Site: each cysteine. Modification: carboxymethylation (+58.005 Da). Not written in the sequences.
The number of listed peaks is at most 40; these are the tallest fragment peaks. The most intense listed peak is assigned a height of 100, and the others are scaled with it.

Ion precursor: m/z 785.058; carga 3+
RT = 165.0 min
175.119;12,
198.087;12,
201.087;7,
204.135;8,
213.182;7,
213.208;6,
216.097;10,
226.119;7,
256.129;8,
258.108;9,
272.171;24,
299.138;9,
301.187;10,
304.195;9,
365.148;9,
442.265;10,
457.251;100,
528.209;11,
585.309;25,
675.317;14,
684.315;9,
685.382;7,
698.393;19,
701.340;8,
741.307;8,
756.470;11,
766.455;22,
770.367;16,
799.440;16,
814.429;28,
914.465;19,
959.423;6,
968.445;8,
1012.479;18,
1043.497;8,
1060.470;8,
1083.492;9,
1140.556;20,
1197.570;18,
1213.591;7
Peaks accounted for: y4 at 457.251; b7 at 814.429; y5 at 585.309; y10 at 1140.556; y6 at 698.393; y8 at 914.465; y11 at 1197.570; y7 at 799.440; y15 2+ at 770.367; int(SQ-H2O) at 198.087; y1 at 175.119; int(SQ) at 216.097; b6-NH3 at 684.315; int(PGT) at 256.129; y9 at 1043.497; b6 at 701.340; b12 at 1213.591; int(QP) at 226.119
Top hit: VKEESQLPGTSGPEDTLQPGQR (almost certain, 99%)
Monoisotopic mass: 2352.1557 Da
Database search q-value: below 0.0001
Protein match: A-kinase anchor protein 12 isoform 1 (AKAP12, U3EIP3)
Position in protein: 1039-1060
Protein's organism: Callithrix jacchus
Order not shown by the fragments: V1-Q6, P8-S11, P19-Q21

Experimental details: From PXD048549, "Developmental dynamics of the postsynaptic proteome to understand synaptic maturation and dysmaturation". Species in the dataset: Callithrix jacchus and Mus musculus. Sample conditions: health: normal; time: adult; extract: postsynaptic density fraction. Digestion protease: trypsin. MS2 spectra: HCD, acquired on Q Exactive HF-X.